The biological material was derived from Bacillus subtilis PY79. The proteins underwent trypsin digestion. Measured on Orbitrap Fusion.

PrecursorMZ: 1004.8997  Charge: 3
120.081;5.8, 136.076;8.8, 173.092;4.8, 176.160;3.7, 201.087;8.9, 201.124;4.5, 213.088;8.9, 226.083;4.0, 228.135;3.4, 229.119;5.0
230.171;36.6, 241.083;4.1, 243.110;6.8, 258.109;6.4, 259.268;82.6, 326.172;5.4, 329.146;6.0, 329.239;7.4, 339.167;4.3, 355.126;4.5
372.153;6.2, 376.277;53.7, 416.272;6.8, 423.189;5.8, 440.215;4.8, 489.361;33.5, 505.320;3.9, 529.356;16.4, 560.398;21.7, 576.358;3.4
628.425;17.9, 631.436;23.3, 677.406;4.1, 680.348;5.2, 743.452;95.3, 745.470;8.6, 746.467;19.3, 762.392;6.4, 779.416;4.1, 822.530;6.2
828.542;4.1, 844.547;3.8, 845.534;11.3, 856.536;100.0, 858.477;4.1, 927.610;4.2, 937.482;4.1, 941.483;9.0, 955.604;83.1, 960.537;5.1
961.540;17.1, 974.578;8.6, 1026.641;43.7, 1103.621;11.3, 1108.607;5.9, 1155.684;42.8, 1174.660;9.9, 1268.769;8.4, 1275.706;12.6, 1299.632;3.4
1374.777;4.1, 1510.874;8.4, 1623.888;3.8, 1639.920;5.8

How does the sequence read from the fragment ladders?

The uncharged mass of the precursor at m/z 1004.8997 (3+) is 3011.677 Da.

Reading the y ions from the C-terminus, with water plus a proton (19.018) as the start:
y1 376.277: +357.259 = K(+229.16)
y2 489.361: +113.084 = L/I
y3 560.398: +71.037 = A
y4 631.436: +71.038 = A
y6 844.547: +213.111 = perhaps G + R, or N + V (order unknown)
From the final y ion to the whole peptide (MH+): 2168.14 = residues left unassigned

Reading the b ions from the N-terminus, with a proton (1.007) as the start:
b1 329.239: +328.232 = V with the terminal +229.16
b2 416.272: +87.033 = S
b3 529.356: +113.084 = L/I
b4 628.425: +99.069 = V
b5 743.452: +115.027 = D
b6 856.536: +113.084 = L/I
b7 955.604: +99.068 = V
b8 1026.641: +71.037 = A
b9 1155.684: +129.043 = E
b10 1268.769: +113.085 = L/I
b12 1510.874: +242.105 = perhaps N + Q (order unknown)
b13 1639.920: +129.046 = E

b 1639.920 plus y 844.547 differs from the neutral mass plus two protons by 529.22 = residues left unassigned

Putting the steps together: (tmt)-VSLVDLVAEL<gap 242.105>E<gap 529.22><gap 213.111>AALK(tmt). This is not a full sequence. Any L could be I.

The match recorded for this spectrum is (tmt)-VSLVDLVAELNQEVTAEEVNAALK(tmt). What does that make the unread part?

- NQ: calculated 242.102, observed 242.105
- VTAEE: calculated 529.238, observed 529.22
- VN: calculated 213.111, observed 213.111
Peptide mass: 3011.680 Da (calculated).

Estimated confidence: 0.99
Peak annotations: 173.092 [int(TA)], 201.087 [int(AE)], 201.124 [int(SL)], 228.135 [int(LN)], 229.119 [int(DL)], 230.171 [cleaved tag], 243.110 [int(NQ)], 258.109 [int(QE)], 329.239 [b1], 372.153 [int(NQE)], 376.277 [y1], 416.272 [b2], 489.361 [y2], 529.356 [b3], 560.398 [y3], 628.425 [b4], 631.436 [y4], 743.452 [b5], 828.542 [a6], 844.547 [y6], 856.536 [b6], 927.610 [a7], 955.604 [b7], 1026.641 [b8], 1155.684 [b9], 1268.769 [b10], 1510.874 [b12], 1639.920 [b13]